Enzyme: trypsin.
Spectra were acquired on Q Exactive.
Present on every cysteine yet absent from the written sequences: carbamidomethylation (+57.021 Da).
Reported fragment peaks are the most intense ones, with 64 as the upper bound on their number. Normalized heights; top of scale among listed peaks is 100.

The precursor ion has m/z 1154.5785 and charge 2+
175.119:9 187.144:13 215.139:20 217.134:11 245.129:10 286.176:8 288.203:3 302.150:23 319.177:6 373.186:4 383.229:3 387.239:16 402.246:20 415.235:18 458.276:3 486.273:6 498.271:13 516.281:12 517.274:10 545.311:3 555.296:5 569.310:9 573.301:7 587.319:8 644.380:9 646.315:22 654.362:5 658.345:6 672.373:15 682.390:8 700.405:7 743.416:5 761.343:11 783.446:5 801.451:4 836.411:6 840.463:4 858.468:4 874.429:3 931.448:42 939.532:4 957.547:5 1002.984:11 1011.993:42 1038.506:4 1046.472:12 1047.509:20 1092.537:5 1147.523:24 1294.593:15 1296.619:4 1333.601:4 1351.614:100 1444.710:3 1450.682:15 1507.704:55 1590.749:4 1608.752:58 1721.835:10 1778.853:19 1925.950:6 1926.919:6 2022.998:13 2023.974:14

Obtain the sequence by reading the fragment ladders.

The precursor appears at m/z 1154.5785 with charge 2+; its neutral mass is 2307.142 Da.

y-ion ladder, read starting at the C-terminus, from H2O plus a proton (19.018):
y1 175.119: +156.101 = R
y2 288.203: +113.084 = L/I
y3 402.246: +114.043 = N
y4 517.274: +115.028 = D
y5 646.315: +129.041 = E
y6 761.343: +115.028 = D
y7 874.429: +113.086 = L/I
y8 931.448: +57.019 = G
y9 1046.472: +115.024 = a gap consistent with D
y10 1147.523: +101.051 = T
y11 1294.593: +147.070 = F
y12 1351.614: +57.021 = G
y13 1450.682: +99.068 = V
y14 1507.704: +57.022 = G
y15 1608.752: +101.048 = T
y16 1721.835: +113.083 = L/I
y17 1778.853: +57.018 = G
Going from the last y ion to the whole peptide (MH+): 529.30 = a stretch that the mass alone does not identify

b series (read from the N-terminus; start 1.007, a proton):
b2 215.139: +214.132 = a gap, perhaps L/I + T
b3 286.176: +71.037 = A
b4 383.229: +97.053 = P
b6 587.319: +204.090 = a gap, perhaps F + G
b7 700.405: +113.086 = L/I
b8 801.451: +101.046 = T
b9 858.468: +57.017 = G
b10 957.547: +99.079 = V

The complement of y 1778.853 lies 147.08 from b 383.229: F

Putting the steps together: {214.132}APFGLTGVGFT{115.024}GLDEDNLR. This is not a full sequence. Leu and Ile weigh the same, so both are written L.

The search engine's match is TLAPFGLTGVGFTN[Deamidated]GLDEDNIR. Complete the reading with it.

The gap of 214.132 is TL, calculated 214.132.
The gap of 115.024 is N[Deamidated], calculated 115.027.
Whole peptide: calculated 2307.138 Da, measured 2307.142.

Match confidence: confident
Fragment assignments:
1351.614 → y12
1608.752 → y15
1507.704 → y14
1011.993 → y19²⁺
931.448 → y8
1147.523 → y10
302.150 → int(PFG)
646.315 → y5
215.139 → b2
402.246 → y3
1047.509 → y20²⁺
1778.853 → y17
415.235 → int(PFGL)
1450.682 → y13
1294.593 → y11
187.144 → a2
1046.472 → y9
516.281 → int(PFGLT)
217.134 → int(PF-CO)
1002.984 → y19-H2O²⁺
761.343 → y6
245.129 → int(PF)
1721.835 → y16
517.274 → y4
175.119 → y1
569.310 → b6-H2O
587.319 → b6
286.176 → b3
682.390 → b7-H2O
573.301 → int(PFGLTG)
700.405 → b7
783.446 → b8-H2O
957.547 → b10
801.451 → b8
939.532 → b10-H2O
858.468 → b9
1590.749 → y15-H2O
1333.601 → y12-H2O
840.463 → b9-H2O
373.186 → int(APFG)
1038.506 → y20-H2O²⁺
383.229 → b4
288.203 → y2
874.429 → y7